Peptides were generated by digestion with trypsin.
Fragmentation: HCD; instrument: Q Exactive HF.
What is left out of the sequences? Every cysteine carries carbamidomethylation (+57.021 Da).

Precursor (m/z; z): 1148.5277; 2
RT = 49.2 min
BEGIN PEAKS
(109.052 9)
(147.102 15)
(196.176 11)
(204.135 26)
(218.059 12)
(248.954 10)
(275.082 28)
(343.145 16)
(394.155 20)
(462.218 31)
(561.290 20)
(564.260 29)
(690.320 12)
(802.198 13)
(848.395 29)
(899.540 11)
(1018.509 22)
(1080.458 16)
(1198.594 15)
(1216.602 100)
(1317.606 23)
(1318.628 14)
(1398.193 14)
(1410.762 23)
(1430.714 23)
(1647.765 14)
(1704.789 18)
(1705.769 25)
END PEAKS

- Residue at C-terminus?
  It is lysine (K).

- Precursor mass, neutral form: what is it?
  Computed: 2295.041 Da. Method: (m/z − 1.00728) × 2.

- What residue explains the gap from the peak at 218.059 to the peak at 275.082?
  Gap of 57.023 observed, consistent with residue mass 57.021 for glycine (G).

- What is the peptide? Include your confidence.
  CGGFGLGGCLTPTGLGTEVEEGK
Chance of being right: 98%

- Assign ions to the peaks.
  204.135 is y2, 218.059 is b2, 275.082 is b3, 462.218 is y4, 561.290 is y5, 690.320 is y6, 848.395 is y8, 1018.509 is y10, 1080.458 is b11, 1198.594 is y12-H2O, 1216.602 is y12, 1430.714 is y14, 1647.765 is y16, 1704.789 is y17